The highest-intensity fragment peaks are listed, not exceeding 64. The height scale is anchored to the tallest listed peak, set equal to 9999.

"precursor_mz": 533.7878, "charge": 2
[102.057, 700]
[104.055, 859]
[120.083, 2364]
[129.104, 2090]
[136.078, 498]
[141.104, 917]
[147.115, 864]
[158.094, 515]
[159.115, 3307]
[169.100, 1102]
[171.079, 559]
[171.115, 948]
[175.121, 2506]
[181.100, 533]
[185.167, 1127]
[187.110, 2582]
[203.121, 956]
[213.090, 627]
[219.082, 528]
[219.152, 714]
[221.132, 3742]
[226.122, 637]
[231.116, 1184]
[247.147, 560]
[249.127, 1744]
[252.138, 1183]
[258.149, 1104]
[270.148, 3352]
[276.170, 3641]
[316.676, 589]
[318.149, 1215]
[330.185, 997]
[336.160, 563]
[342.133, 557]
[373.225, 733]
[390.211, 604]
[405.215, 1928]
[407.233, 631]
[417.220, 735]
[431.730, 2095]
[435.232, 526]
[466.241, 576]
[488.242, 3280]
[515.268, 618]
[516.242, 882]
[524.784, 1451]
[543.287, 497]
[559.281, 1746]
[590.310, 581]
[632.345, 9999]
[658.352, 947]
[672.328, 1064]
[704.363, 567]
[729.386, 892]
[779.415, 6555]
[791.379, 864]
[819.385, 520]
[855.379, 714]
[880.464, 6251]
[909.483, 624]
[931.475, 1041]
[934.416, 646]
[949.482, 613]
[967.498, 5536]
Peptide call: VSTFVQETR
Est. probability: 99%
Modifications: none | Bonds covered: 7 of 8 | Measured neutral mass: 1065.561 Da
Peaks accounted for:
y1 +R	175.121
y2 +T	276.170
y3 +E	405.215
y5 +VQ	632.345
y5(2+)	316.676
y6 +F	779.415
y6(2+)	390.211
y7 +T	880.464
y8 +S	967.498
b2 +VS	187.110
b4 +TF	435.232
y1-NH3	158.094
y4-H2O	515.268
y7-H2O(2+)	431.730
y8-H2O	949.482
b2-H2O	169.100
b3-H2O	270.148
b4-H2O	417.220
a2	159.115
a4	407.233
parent-H2O(2+)	524.784
int FV-CO	219.152
int TF-CO	221.132
int TF-H2O	231.116
int FV	247.147
int TF	249.127
int STF-H2O	318.149
int STF	336.160
imm. E	102.057
imm. F	120.083
Likely also present: DKDLAEPTAVAPDEK (3+), giving y1 147.115, y4 488.242, b5 543.287, y5 559.281, y6 658.352, b6 672.328, y7 729.386

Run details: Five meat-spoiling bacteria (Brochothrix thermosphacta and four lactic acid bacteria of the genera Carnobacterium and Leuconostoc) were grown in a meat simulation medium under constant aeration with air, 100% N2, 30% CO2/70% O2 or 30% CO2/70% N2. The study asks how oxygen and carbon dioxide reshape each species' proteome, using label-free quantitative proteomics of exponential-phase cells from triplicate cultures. The sample: material: bacterial cells; medium: meat simulation medium; time: exponential growth phase. The proteins had been digested by trypsin. Spectra were recorded on Q Exactive HF-X using HCD fragmentation.